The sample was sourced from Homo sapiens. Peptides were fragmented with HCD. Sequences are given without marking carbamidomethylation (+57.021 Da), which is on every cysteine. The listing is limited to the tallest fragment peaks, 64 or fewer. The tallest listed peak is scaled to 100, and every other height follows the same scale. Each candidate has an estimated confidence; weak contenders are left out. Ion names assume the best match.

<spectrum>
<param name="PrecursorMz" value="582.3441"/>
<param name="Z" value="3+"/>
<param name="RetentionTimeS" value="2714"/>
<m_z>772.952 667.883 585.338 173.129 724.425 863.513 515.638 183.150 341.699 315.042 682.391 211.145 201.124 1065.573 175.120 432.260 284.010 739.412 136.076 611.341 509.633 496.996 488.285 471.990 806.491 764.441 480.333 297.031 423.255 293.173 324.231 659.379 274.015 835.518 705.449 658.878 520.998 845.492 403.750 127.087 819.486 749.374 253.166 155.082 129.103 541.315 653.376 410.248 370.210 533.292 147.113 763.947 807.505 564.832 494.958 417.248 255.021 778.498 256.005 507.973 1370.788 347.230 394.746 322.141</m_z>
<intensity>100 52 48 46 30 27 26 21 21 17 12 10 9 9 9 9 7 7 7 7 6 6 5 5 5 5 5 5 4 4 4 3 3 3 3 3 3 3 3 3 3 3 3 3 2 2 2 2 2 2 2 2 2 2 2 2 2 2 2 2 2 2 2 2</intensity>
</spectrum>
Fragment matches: y1 175.12, y3 417.25, y4 488.29, y5 585.34, y5^2 293.17, y6 682.39, y6^2 341.70, y7 739.41, y7^2 370.21, y11 1065.57, y11^2 533.29, y12^2 611.34, y13^2 667.88, y14^2 724.43, y15^2 772.95, y15^3 515.64, b2 201.12, y13-18^2 658.88, y15-18^2 763.95, y15-17^2 764.44, a2 173.13, internal GP-28 127.09, internal GP 155.08, internal LP-28 183.15, internal LP 211.15, internal LPI 324.23, internal PILR 480.33, y13-18^2+i 659.38
Possible sequences:
1. SLPILRPAGTGPPALER: 99%
Chemical formula: C78H133N23O22 | Calculated mass: 1743.9996 Da | Precursor error: +6.2 ppm | Intensity explained: 74% | Bond coverage: 11 of 16 | From protein: Pleckstrin homology domain-containing family G member 5 (PLEKHG5, O94827)